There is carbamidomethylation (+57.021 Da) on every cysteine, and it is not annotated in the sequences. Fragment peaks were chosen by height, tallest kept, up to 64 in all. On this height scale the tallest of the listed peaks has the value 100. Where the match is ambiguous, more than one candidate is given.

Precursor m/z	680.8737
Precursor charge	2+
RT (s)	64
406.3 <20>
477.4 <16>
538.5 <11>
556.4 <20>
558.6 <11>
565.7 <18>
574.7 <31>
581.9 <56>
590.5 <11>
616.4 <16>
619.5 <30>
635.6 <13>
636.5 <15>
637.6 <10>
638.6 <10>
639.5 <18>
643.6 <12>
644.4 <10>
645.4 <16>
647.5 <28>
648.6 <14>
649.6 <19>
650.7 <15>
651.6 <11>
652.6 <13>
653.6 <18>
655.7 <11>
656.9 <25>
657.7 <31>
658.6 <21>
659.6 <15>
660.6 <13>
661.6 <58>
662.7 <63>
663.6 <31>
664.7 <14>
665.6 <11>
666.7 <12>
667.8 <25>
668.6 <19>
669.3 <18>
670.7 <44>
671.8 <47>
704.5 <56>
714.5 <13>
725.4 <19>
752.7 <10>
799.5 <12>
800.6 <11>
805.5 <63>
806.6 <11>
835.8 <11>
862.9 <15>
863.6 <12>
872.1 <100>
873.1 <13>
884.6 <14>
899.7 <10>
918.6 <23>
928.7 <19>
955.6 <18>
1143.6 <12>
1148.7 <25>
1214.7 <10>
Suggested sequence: VITQ(deam)LTGGLAGMAK
How sure: 98%
Lower-ranked matches: n/a
Modifications: deamidation on Q4; Elemental formula: C59H105N15O19S; Precursor mass error: -7.6 ppm; Explained intensity: 33%; Order not shown by the fragments: V1-I2, T3-Q4, G11-M12
Fragment ions: 406.3 = y4, 477.4 = y5, 590.5 = y6, 647.5 = y7, 704.5 = y8, 805.5 = y9, 918.6 = y10, 1148.7 = y12, 574.7 = y12^2, 556.4 = b5, 714.5 = b7, 884.6 = b9, 955.6 = b10, 1143.6 = b12, 1214.7 = b13, 538.5 = b5-H2O, 639.5 = b6-H2O, 671.8 = prec-H2O^2, 648.6 = y7 iso1, 806.6 = y9 iso1

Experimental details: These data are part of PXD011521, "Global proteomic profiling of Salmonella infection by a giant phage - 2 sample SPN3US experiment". Digestion: trypsin. What were the spectra measured on? LTQ Orbitrap Velos. Fragment masses are of low resolution, good to about 0.5 m/z.